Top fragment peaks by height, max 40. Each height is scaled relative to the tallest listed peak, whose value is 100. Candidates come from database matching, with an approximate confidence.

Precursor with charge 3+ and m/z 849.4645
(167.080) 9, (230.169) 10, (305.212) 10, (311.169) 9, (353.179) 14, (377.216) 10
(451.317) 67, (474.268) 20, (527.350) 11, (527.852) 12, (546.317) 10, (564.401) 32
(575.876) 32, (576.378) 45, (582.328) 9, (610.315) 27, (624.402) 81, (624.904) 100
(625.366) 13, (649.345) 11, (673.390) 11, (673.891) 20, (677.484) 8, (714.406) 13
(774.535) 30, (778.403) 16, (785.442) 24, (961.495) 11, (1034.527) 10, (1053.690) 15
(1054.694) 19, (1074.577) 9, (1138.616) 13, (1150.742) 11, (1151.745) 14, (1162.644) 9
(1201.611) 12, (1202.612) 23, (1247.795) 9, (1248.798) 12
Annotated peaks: y1+ = 451.317, y2+ = 564.401, y3+ = 677.484, y4+ = 774.535, y9++ = 673.390, b3+ = 610.315, b5+ = 778.403, b10+ = 1201.611, y7-H3PO4+ = 1053.690, y7-H3PO4++ = 527.350, y8-H3PO4+ = 1150.742, y8-H3PO4++ = 575.876, y9-H3PO4+ = 1247.795, y9-H3PO4++ = 624.402, b3-CH4SO+ = 546.317, b5-CH4SO+ = 714.406, b6-CH4SO+ = 785.442, int(APSP) = 353.179, intact tag = 305.212, y7-H3PO4++ 13C = 527.852, y8-H3PO4++ 13C = 576.378, y9-H3PO4++ 13C = 624.904, y7-H3PO4+ 13C = 1054.694, y8-H3PO4+ 13C = 1151.745, y9-H3PO4+ 13C = 1248.798
Likeliest peptide: (+304.21)-M(+15.99)ASPAAPSPAPPPIS(+79.97)PIIK(+304.21)
Est. probability: 0.95
PTMs: a TMTpro tag on the N-terminus, oxidation on M1, phosphorylation on S15 and a TMTpro tag on K19; Formula: C101[13C]14H191N22[15N]4O33PS; Share of listed intensity explained: 77%; Cleavages seen: 7 of 18; Neutral mass: 2545.372 Da

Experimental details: The protein sample was treated with trypsin for digestion. Fragmentation = HCD.